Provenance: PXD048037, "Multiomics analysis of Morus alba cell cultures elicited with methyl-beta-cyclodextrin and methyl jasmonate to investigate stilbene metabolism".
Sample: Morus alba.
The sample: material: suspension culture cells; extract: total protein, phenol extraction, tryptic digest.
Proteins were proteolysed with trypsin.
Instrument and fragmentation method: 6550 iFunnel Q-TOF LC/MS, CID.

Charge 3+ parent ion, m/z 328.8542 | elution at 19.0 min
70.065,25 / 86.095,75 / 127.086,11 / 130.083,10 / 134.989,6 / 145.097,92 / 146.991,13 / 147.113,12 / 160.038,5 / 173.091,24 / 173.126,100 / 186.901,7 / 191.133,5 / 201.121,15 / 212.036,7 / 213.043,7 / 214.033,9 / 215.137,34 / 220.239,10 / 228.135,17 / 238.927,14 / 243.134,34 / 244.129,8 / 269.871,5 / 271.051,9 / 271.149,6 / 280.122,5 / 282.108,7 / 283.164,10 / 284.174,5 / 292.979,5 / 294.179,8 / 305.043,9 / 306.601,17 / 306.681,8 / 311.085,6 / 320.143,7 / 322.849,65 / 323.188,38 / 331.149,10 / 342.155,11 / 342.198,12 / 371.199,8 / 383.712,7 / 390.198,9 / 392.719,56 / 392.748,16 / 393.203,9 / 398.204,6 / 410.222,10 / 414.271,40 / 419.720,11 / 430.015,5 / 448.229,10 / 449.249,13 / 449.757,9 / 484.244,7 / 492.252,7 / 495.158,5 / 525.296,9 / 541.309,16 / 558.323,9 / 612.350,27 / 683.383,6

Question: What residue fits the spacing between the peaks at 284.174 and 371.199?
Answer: They sit 87.025 apart, and that matches serine (S) (residue mass 87.032).

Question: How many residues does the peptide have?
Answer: A total of 10 residues.

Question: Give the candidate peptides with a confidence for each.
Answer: SLTAAGISHK
Certainty: near certain, 99%
Close rivals: n/a

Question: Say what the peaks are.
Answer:
m/z 86.095: imm(L/I)
m/z 147.113: y1
m/z 173.126: a2
m/z 201.121: b2
m/z 244.129: internal TAA
m/z 284.174: y2
m/z 306.681: y6^2
m/z 322.849: parent-H2O^3
m/z 342.198: y7^2
m/z 371.199: y3
m/z 383.712: y8-H2O^2
m/z 392.719: y8^2
m/z 419.720: b9^2
m/z 541.309: y5
m/z 612.350: y6
m/z 683.383: y7